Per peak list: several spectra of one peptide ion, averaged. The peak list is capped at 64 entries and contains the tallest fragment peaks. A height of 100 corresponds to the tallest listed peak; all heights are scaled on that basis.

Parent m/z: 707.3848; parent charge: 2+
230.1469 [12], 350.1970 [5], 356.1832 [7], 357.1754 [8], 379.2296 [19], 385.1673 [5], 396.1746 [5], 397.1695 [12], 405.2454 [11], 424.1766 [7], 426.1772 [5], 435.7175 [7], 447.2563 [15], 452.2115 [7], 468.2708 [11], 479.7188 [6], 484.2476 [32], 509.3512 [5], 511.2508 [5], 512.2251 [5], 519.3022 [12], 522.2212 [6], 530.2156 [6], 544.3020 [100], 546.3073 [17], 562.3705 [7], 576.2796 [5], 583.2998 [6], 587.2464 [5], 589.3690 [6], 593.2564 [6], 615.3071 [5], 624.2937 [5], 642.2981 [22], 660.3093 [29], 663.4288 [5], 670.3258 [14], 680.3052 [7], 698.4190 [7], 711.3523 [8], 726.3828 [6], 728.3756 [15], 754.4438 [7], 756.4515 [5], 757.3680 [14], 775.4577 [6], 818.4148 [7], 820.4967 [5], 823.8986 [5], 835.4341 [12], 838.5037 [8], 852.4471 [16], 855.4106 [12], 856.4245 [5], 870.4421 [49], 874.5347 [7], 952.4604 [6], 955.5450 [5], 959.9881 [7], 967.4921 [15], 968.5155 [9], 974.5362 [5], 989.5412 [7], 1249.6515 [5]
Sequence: SGLN[Deamidated]SSLPLPPLAF, strong, 90%
Modified residues: deamidation on N4; Monoisotopic mass: 1412.7551 Da; Order taken from the database: S1-L7, L12-F14
Peak identities: y3 (350.1970), y4 (447.2563), y5 (544.3020), y7 (754.4438), b7 (660.3093), b8 (757.3680), b9 (870.4421), b10 (967.4921), b6-NH3 (530.2156), b7-H2O (642.2981), b9-H2O (852.4471), a3 (230.1469), int. PPLA (379.2296), int. PLPP (405.2454), int. PLPPLA (589.3690)

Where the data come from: This sample is of Zea mays origin. Fragmented by CID.